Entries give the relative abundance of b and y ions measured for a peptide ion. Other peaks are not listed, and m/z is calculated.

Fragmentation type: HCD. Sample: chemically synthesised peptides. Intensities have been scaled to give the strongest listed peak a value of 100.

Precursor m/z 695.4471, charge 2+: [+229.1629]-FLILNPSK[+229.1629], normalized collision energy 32
    560.36 100 "y3"
    603.41 69 "b3"
    490.32 64 "b2"
    674.40 61 "y4"
    787.49 56 "y5"
    830.53 54 "b5"
    716.49 50 "b4"
    377.24 45 "b1"
    900.57 30 "y6"
    1013.66 23 "y7"
    376.28 18 "y1"
    463.31 6 "y2"
    927.59 1 "b6"

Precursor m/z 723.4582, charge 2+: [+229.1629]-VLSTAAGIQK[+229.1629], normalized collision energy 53
    329.24 100 "b1"
    442.32 27 "b2"
    376.28 26 "y1"
    529.35 16 "b3"
    630.40 9 "b4"
    504.33 6 "y2"
    701.44 6 "b5"
    459.28 4 "y7 2+"
    674.44 3 "y4"
    772.48 2 "b6"
    829.50 2 "b7"
    617.42 1 "y3"
    745.48 1 "y5"

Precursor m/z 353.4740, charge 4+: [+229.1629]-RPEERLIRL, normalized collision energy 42
    288.20 100 "y2"
    401.29 81 "y3"
    299.84 28 "b5 3+"
    306.69 28 "b3 2+"
    193.64 21 "b1 2+"
    514.37 20 "y4"
    371.21 18 "b4 2+"
    513.31 12 "y8 2+"
    400.26 8 "y6 2+"
    132.10 6 "y1"
    386.27 6 "b1"
    464.78 6 "y7 2+"
    449.26 5 "b5 2+"
    741.41 5 "b4"
    242.17 4 "b2 2+"
    335.74 4 "y5 2+"
    337.54 4 "b6 3+"
    505.80 4 "b6 2+"
    612.37 2 "b3"

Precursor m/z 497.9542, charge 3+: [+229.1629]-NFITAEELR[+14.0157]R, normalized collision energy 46
    344.21 100 "b1"
    491.28 74 "b2"
    175.12 49 "y1"
    604.37 16 "b3"
    229.66 13 "y3 2+"
    705.41 8 "b4"
    294.18 5 "y4 2+"
    444.75 3 "y7 2+"
    776.45 3 "b5"
    394.22 2 "y6 2+"
    888.49 2 "y7"
    905.49 2 "b6"
    458.32 1 "y3"
    501.29 1 "y8 2+"
    574.82 1 "y9 2+"
    716.40 1 "y5"
    787.44 1 "y6"
    1001.57 1 "y8"

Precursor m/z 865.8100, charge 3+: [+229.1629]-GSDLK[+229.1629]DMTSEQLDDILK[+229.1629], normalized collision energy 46
    489.25 100 "b3"
    376.28 81 "y1"
    537.81 51 "b6 2+"
    489.36 33 "y2"
    602.44 18 "y3"
    287.19 14 "b1"
    602.33 13 "b4"
    374.22 11 "b2"
    717.47 9 "y4"
    603.33 8 "b7 2+"
    761.89 7 "b10 2+"
    1074.62 7 "b6"
    832.50 6 "y5"
    480.30 5 "b5 2+"
    537.32 5 "y7 2+"
    697.37 5 "b9 2+"
    653.86 4 "b8 2+"
    473.29 3 "y6 2+"
    825.92 3 "b11 2+"
    645.36 2 "y9 2+"
    761.41 2 "y11 2+"
    945.58 2 "y6"
    959.59 2 "b5"
    997.49 2 "b14 2+"
    1205.66 2 "b7"
    1073.64 1 "y7"

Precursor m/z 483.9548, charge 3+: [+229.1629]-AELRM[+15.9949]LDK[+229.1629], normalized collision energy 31
    430.25 100 "b2"
    376.28 59 "y1"
    491.30 57 "y2"
    510.81 54 "y6 2+"
    350.22 38 "b4 2+"
    604.39 26 "y3"
    543.33 19 "b3"
    537.79 18 "b7 2+"
    301.21 8 "b1"
    423.74 7 "b5 2+"
    751.42 6 "y4"
    454.27 3 "y5 2+"
    1074.58 3 "b7"
    302.70 2 "y3 2+"
    376.21 2 "y4 2+"
    575.33 2 "y7 2+"
    699.44 2 "b4"

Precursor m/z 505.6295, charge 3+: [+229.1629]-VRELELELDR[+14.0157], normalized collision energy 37
    189.13 100 "y1"
    417.25 31 "y3"
    546.29 31 "y4"
    659.37 26 "y5"
    549.82 23 "b7 2+"
    428.76 21 "b5 2+"
    663.88 14 "b9 2+"
    243.17 13 "b2 2+"
    307.69 11 "b3 2+"
    788.41 10 "y6"
    304.16 9 "y2"
    329.24 7 "b1"
    485.30 7 "b6 2+"
    606.36 5 "b8 2+"
    901.50 4 "y7"
    364.24 3 "b4 2+"
    856.51 3 "b5"
    1030.54 3 "y8"
    1098.64 3 "b7"

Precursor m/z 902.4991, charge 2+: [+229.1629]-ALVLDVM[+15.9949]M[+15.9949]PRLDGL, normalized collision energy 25
    808.44 100 "b12 2+"
    741.47 48 "b5"
    513.36 26 "b3"
    414.29 23 "b2"
    1063.53 20 "y9"
    301.21 17 "b1"
    626.44 13 "b4"
    670.39 9 "y6"
    1291.64 9 "y11"
    840.54 8 "b6"
    987.57 6 "b7"
    1134.61 6 "b8"
    1178.55 6 "y10"
    750.93 5 "b11 2+"
    1390.71 5 "y12"
    817.42 4 "y7"
    694.39 3 "b10 2+"
    964.46 3 "y8"
    1503.79 3 "y13"

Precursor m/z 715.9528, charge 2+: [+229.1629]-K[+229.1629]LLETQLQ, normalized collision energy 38
    586.38 100 "b6 2+"
    471.82 52 "b4 2+"
    522.35 49 "b5 2+"
    147.08 33 "y1"
    587.43 22 "b1"
    731.39 18 "y6"
    260.16 16 "y2"
    642.92 16 "b7 2+"
    844.48 15 "y7"
    942.64 15 "b4"
    700.51 12 "b2"
    1043.69 12 "b5"
    813.60 9 "b3"
    1171.75 9 "b6"